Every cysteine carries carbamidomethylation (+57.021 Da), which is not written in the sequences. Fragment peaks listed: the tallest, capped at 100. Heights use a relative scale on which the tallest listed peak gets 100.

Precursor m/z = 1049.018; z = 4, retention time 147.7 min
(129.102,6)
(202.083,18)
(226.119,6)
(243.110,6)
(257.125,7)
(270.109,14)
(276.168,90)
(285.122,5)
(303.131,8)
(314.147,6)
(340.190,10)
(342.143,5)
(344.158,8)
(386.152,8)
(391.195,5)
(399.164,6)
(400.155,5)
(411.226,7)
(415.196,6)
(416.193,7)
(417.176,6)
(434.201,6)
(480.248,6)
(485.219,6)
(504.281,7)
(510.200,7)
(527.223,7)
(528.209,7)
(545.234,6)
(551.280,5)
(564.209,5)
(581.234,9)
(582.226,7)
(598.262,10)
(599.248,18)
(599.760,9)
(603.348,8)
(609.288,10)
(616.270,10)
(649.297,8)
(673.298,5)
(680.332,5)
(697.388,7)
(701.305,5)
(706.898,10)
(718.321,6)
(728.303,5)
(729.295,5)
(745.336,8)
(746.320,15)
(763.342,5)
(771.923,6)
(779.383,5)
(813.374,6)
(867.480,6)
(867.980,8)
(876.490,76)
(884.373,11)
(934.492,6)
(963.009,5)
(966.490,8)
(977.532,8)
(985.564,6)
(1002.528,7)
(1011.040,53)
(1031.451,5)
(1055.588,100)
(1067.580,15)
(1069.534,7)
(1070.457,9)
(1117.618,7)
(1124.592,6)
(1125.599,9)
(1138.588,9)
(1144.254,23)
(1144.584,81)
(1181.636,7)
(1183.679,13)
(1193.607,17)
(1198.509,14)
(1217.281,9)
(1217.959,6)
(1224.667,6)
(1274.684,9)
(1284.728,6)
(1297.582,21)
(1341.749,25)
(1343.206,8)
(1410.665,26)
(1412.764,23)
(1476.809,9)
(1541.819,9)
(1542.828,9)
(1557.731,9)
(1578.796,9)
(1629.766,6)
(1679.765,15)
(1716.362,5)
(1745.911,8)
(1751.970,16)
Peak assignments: {"202.083": "b2", "226.119": "internal PQ", "243.110": "internal NQ", "257.125": "internal GQA", "270.109": "internal PGD", "276.168": "y2", "285.122": "b3-H2O", "303.131": "b3", "314.147": "internal GGQA", "340.190": "internal PLE", "342.143": "b4-H2O", "344.158": "internal TGGQ", "386.152": "internal PQC", "391.195": "y3", "399.164": "b5-H2O", "411.226": "internal PLEA", "417.176": "b5", "480.248": "internal PGDPL", "485.219": "internal PQCV", "504.281": "y4", "527.223": "b6-H2O", "528.209": "b6-NH3", "545.234": "b6", "598.262": "b7-H2O", "599.248": "b7-NH3", "603.348": "y5", "609.288": "internal PGDPLE", "616.270": "b7", "706.898": "y13++", "745.336": "b8-H2O", "746.320": "b8-NH3", "763.342": "b8", "867.480": "y16-H2O++", "867.980": "y16-NH3++", "876.490": "y16++", "1002.528": "y19-NH3++", "1011.040": "y19++", "1055.588": "y9", "1067.580": "y20++", "1144.254": "y30+++", "1144.584": "y30+++ isotope", "1183.679": "y10", "1284.728": "y11", "1341.749": "y12", "1541.819": "y14", "1542.828": "y14 isotope", "1751.970": "y16"}
Match: SNTGGQAFPQCVFDHWQVLPGDPLEAGTKPNQIVLDTR (prob. 99%)
Calculated mass: 4192.0436 Da
Intensity explained: 64%
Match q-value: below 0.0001
Source protein: Elongation factor 2 (eef-2, P29691)
Location: 796-833
Taxon: Caenorhabditis elegans
Precursor neutral mass: 4192.043 Da

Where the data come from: The specimen is from Caenorhabditis elegans. Sample details: material: whole body; genotype: wild type; treatment: Pseudomonas lurida MYb11; time: 12 h post L4 (young adult); medium: peptone-free medium plates. Peptides were produced with trypsin as the protease. Instrument: Orbitrap Fusion Lumos; fragmentation: HCD.